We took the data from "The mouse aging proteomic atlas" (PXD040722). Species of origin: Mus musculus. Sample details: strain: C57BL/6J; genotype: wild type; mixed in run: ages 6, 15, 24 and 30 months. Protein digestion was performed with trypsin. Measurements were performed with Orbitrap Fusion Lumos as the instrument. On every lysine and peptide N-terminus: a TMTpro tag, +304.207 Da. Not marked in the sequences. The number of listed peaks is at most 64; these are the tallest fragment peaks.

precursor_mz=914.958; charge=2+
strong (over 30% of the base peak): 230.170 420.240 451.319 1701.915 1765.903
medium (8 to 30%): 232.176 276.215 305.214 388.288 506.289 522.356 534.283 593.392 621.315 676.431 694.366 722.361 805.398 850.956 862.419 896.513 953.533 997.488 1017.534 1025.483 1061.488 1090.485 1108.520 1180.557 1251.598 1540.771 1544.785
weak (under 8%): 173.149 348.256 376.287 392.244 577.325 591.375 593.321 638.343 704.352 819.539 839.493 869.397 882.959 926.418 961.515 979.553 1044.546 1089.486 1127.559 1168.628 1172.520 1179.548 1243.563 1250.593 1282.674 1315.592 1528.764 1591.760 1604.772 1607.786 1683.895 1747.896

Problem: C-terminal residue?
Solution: It is lysine (K).

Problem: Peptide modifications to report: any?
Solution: Yes - oxidation on M5 and oxidation on M8.

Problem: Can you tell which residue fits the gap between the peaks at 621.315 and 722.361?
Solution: Gap of 101.046 observed, consistent with residue mass 101.048 for threonine (T).

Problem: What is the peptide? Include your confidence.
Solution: DNSTM[+15.9949]GYM[+15.9949]AAK (almost certain, 99%)

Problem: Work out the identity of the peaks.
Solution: 451.319 (y1), 522.356 (y2), 593.392 (y3), 420.240 (b1), 534.283 (b2), 621.315 (b3), 722.361 (b4), 869.397 (b5), 926.418 (b6), 1089.486 (b7), 676.431 (y4-CH4SO), 839.493 (y5-CH4SO), 896.513 (y6-CH4SO), 704.352 (b4-H2O), 805.398 (b5-CH4SO), 862.419 (b6-CH4SO), 1025.483 (b7-CH4SO), 1172.520 (b8-CH4SO), 1243.563 (b9-CH4SO), 392.244 (a1), 506.289 (a2), 593.321 (a3), 694.366 (a4), 1061.488 (a7), 882.959 (parent-CH4SO^2), 305.214 (cleaved tag)